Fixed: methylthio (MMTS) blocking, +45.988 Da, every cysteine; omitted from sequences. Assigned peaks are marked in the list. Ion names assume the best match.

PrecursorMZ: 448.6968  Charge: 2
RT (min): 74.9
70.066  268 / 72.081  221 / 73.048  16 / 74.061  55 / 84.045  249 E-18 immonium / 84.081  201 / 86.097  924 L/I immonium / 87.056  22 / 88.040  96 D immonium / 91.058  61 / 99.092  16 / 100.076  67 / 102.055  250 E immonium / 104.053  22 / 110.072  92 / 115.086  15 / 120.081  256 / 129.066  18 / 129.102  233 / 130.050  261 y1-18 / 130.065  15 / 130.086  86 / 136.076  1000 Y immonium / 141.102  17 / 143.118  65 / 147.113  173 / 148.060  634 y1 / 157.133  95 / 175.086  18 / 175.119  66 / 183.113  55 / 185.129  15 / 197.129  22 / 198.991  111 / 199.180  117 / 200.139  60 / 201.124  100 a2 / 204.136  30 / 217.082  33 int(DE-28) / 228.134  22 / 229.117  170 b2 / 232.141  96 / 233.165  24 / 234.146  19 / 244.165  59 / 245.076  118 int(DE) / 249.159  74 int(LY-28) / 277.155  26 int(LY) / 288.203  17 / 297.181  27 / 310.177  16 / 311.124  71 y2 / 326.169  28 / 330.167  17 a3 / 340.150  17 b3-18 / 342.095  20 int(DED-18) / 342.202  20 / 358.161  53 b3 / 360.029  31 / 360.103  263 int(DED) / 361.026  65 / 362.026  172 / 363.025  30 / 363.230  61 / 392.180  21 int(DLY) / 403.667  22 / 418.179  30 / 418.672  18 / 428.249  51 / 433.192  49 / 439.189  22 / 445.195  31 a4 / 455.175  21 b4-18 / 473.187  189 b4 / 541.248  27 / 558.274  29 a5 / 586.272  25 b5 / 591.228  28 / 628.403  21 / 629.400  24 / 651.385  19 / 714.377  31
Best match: LDEDLYE
ID confidence: high, 98%
Other contenders: none in contention
Matched intensity: 57%; Bonds covered: 5 of 6; Protein: Phenylalanine--tRNA ligase alpha subunit (FRS2, P15625); Residues: 497-503

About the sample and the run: The sample comes from Saccharomyces cerevisiae. Recorded for this sample: material: whole cell lysate, affinity pulldown eluate; medium: YPD; time: mid-exponential phase. Peptides were generated by digestion with trypsin. For these measurements the instrument was Q Exactive.